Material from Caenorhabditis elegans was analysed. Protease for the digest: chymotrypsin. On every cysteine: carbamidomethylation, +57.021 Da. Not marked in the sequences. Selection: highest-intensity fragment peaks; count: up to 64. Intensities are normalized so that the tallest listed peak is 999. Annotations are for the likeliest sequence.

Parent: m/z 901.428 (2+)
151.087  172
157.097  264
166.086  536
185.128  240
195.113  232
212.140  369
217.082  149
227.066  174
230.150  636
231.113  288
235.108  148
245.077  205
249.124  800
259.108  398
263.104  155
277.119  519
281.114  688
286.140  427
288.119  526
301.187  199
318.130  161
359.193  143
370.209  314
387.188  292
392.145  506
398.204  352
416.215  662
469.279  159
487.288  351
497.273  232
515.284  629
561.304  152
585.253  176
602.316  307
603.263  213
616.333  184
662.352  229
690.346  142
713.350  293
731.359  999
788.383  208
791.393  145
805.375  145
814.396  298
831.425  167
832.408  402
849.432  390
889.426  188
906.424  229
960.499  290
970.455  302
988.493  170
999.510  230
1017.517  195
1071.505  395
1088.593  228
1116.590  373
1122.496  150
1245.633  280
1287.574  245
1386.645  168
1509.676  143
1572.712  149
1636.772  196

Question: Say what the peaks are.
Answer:
y1 +F 166.086
y2 +D 281.114
y8 970.455
y9 +T 1071.505
y11 +TD 1287.574
y12 +V 1386.645
y14 +AD 1572.712
b2 +KT 230.150
b3 +A 301.187
b4 +D 416.215
b5 +V 515.284
b6 +T 616.333
b7 +D 731.359
b8 +T 832.408
b9 +K 960.499
b10 +G 1017.517
b11 +V 1116.590
b12 +E 1245.633
b15 +FED 1636.772
y2-H2O 263.104
y3-H2O 392.145
y10-NH3^2+ 585.253
b2-H2O 212.140
b4-H2O 398.204
b5-H2O 497.273
b7-H2O 713.350
b8-H2O 814.396
b10-H2O 999.510
a5 487.288
a11 1088.593
int(GV) 157.097
int(TD) 217.082
int(ED-H2O) 227.066
int(ED) 245.077
int(EF-CO) 249.124
int(EF-H2O) 259.108
int(EF) 277.119
int(ADV) 286.140
int(TAD) 288.119
int(TDT) 318.130
int(TADV) 387.188

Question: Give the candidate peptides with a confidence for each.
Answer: KTADVTDTKGVEFEDF, probability 95%

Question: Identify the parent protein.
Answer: ATP-dependent RNA helicase cgh-1 (cgh-1, Q95YF3), residues 33 to 48.